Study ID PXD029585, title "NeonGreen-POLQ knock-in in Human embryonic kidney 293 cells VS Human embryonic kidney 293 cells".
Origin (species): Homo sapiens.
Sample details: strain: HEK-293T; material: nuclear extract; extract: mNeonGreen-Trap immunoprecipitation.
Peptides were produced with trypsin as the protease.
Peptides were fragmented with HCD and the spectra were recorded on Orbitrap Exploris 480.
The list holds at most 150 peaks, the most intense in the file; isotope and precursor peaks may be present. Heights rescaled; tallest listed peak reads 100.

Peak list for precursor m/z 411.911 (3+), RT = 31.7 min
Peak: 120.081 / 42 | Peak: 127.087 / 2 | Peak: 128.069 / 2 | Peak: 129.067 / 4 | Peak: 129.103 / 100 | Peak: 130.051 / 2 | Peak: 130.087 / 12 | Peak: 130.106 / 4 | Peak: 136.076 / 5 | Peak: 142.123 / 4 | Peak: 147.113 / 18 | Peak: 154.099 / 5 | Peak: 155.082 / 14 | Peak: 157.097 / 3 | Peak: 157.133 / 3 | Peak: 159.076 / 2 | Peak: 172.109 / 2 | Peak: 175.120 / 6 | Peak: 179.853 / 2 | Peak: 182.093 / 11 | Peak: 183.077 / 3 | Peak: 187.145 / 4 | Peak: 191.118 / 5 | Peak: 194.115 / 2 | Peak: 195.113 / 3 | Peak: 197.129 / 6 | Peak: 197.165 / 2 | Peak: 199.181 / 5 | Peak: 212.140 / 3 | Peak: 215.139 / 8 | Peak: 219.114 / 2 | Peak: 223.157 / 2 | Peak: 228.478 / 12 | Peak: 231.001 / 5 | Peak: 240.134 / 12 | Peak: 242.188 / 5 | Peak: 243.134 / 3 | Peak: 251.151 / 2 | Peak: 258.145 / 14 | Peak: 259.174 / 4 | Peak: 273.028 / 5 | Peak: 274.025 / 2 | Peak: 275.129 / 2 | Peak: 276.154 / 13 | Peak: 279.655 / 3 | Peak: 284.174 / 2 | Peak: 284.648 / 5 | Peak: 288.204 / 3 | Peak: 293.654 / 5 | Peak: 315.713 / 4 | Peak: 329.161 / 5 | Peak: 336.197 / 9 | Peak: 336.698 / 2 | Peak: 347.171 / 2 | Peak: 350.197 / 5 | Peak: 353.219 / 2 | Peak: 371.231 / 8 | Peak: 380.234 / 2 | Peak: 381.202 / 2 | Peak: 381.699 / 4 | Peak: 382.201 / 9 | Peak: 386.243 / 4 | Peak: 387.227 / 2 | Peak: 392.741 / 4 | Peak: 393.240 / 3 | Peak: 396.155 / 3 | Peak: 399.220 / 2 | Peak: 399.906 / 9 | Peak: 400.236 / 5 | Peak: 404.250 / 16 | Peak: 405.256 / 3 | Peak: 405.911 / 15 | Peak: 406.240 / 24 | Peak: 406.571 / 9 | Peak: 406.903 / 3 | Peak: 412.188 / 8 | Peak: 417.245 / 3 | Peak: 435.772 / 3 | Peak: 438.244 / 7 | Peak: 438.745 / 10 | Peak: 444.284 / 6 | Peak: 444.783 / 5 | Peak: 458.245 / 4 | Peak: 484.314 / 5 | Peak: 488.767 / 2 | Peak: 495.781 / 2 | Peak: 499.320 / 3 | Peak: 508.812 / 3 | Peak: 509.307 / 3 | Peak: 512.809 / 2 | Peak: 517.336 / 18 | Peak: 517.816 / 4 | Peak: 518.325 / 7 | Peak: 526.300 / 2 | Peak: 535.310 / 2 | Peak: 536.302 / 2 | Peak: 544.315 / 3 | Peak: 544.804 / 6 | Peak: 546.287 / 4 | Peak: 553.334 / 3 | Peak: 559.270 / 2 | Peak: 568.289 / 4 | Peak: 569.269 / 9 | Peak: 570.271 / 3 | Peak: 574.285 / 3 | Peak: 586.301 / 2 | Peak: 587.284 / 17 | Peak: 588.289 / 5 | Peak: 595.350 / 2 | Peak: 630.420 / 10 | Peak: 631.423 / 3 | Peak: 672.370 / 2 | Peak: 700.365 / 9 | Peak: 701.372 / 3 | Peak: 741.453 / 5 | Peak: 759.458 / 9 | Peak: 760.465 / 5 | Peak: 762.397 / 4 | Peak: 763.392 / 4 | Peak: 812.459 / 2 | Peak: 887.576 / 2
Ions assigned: 147.11 y1 +K, 276.15 y2 +E, 404.25 y3 +K, 517.34 y4 +L, 259.17 y4++, 630.42 y5 +L, 315.71 y5++, 759.46 y6 +E, 380.23 y6++, 444.28 y7++ +K, 517.82 y8++ +F, 553.33 y9++ +A, 347.17 b3 +QAF, 544.32 b9++, 129.10 y1-H2O, 130.09 y1-NH3, 258.15 y2-H2O, 386.24 y3-H2O, 387.23 y3-NH3, 194.12 y3-NH3++, 499.32 y4-H2O, 741.45 y6-H2O, 371.23 y6-H2O++, 435.77 y7-NH3++, 508.81 y8-H2O++, 509.31 y8-NH3++, 182.09 b2-H2O, 183.08 b2-NH3, 329.16 b3-H2O, 458.25 b4-NH3, 586.30 b5-H2O, 587.28 b5-NH3, 293.65 b5-H2O++, 700.37 b6-NH3, 350.20 b6-H2O++, 812.46 b7-H2O, 535.31 b9-H2O++, 172.11 a2, 405.91 precursor-H2O+++, 406.24 precursor-NH3+++, 191.12 AF-CO internal, 215.14 EL-CO internal, 219.11 AF internal, 242.19 LK internal, 243.13 EL internal, 484.31 KELL internal, 120.08 imm F, 130.11 y1-H2O M+1, 405.26 y3 M+1, 406.57 precursor-NH3+++ M+1, 406.90 precursor-NH3+++ M+2, 444.78 y7++ M+1, 588.29 b5-NH3 M+1, 631.42 y5 M+1, 701.37 b6-NH3 M+1, 760.47 y6 M+1
Leading candidate: QAFKELLKEK (99%)
Modified residues: none
Formula: C57H96N14O16
Monoisotopic mass: 1232.7129 Da
Matched intensity: 64%
Bond coverage: 9 of 9
Measured neutral mass: 1232.711 Da
Order not shown by the fragments: none